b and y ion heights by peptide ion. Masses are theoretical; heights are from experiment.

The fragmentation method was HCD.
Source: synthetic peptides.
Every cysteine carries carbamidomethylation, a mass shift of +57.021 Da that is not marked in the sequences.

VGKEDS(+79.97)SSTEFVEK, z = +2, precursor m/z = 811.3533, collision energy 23
147.113 50 y_1
276.155 100 y_2
285.192 29 b_3
375.224 52 y_3
414.235 40 b_4
522.292 56 y_4
529.262 87 b_5
733.308 82 y_12²⁺
752.383 27 y_6
761.819 87 y_13²⁺
839.415 44 y_7
1093.445 47 y_9
1100.414 58 b_10
1208.472 40 y_10
1337.514 47 y_11
1346.551 52 b_12
1475.594 37 b_13

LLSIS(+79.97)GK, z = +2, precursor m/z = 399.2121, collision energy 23
147.113 3 y_1
204.134 3 y_2
227.175 45 b_2
314.207 2 b_3
342.670 2 y_6²⁺
371.133 3 y_3
484.217 2 y_4
571.249 100 y_5
684.333 23 y_6

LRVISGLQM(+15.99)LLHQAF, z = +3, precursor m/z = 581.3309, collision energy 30
166.086 62 y_1
237.123 10 y_2
370.245 10 b_7²⁺
434.274 16 b_8²⁺
482.345 11 b_4
502.241 36 y_4
507.792 31 b_9²⁺
564.334 6 b_10²⁺
569.377 9 b_5
615.325 13 y_5
626.398 100 b_6
689.405 21 b_12²⁺
728.409 19 y_6
739.482 73 b_7
753.435 53 b_13²⁺
788.953 50 b_14²⁺
814.951 9 y_14²⁺
867.541 27 b_8
875.444 26 y_7
1014.576 11 b_9
1240.745 8 b_11

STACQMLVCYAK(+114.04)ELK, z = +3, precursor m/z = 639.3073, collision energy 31
147.113 15 y_1
189.087 27 b_2
260.197 12 y_2
351.711 3 y_5²⁺
389.239 9 y_3
433.243 6 y_6²⁺
513.258 27 y_7²⁺
548.213 12 b_5
562.792 9 y_8²⁺
619.334 5 y_9²⁺
631.377 30 y_4
679.254 26 b_6
684.854 6 y_10²⁺
702.414 48 y_5
748.884 5 y_11²⁺
764.341 3 b_12²⁺
792.338 18 b_7
828.899 13 y_12²⁺
864.417 12 y_13²⁺
865.478 62 y_6
891.406 7 b_8
1025.508 100 y_7
1051.437 2 b_9
1124.577 45 y_8
1237.661 17 y_9
1368.701 9 y_10
1496.760 3 y_11

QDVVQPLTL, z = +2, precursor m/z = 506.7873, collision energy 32
132.102 100 y_1
233.150 96 y_2
244.093 27 b_2
343.161 46 b_3
346.234 14 y_3
442.230 29 b_4
443.286 22 y_4
570.288 73 b_5

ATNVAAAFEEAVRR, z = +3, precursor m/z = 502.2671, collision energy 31
173.092 11 b_2
175.119 12 y_1
287.135 9 b_3
315.688 2 y_5²⁺
386.203 3 b_4
453.743 3 y_7²⁺
489.262 11 y_8²⁺
501.326 2 y_4
524.780 36 y_9²⁺
560.299 100 y_10²⁺
609.833 34 y_11²⁺
630.368 1 y_5
666.855 70 y_12²⁺
717.378 8 y_13²⁺

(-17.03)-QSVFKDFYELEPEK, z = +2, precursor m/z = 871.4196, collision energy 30
147.113 12 y_1
298.140 3 b_3
373.208 100 y_3
445.208 4 b_4
502.251 9 y_4
573.303 2 b_5
615.335 9 y_5
649.319 12 y_10²⁺
688.330 16 b_6
722.853 8 y_11²⁺
744.377 7 y_6
772.388 2 y_12²⁺
835.398 7 b_7
907.441 10 y_7
998.462 4 b_8
1054.509 12 y_8
1127.504 7 b_9
1169.536 27 y_9
1240.589 4 b_10
1297.631 8 y_10
1369.631 13 b_11
1444.699 1 y_11
1595.726 2 b_13

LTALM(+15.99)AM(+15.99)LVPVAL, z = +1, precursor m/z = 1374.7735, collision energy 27
286.176 1 b_3
399.260 14 y_4
498.329 5 y_5
546.296 12 b_5
611.413 1 y_6
617.333 11 b_6
758.448 5 y_7
764.368 38 b_7
829.485 13 y_8
877.452 54 b_8
976.521 100 y_9
1073.573 4 b_10
1172.642 8 b_11
1243.679 4 b_12

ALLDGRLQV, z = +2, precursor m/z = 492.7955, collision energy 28
118.086 3 y_1
185.128 45 b_2
246.145 1 y_2
298.213 4 b_3
400.735 9 y_7²⁺
413.239 1 b_4
457.277 1 y_8²⁺
572.352 34 y_5
626.362 2 b_6
687.378 75 y_6
739.446 2 b_7
800.462 100 y_7
867.505 3 b_8
913.547 2 y_8

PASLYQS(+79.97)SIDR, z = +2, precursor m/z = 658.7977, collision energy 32
169.097 86 b_2
175.119 51 y_1
256.129 100 b_3
290.146 11 y_2
369.213 29 b_4
403.230 15 y_3
532.277 15 b_5
660.335 10 b_6
948.382 38 y_7
1061.466 12 y_8
1148.498 32 y_9
1219.535 18 y_10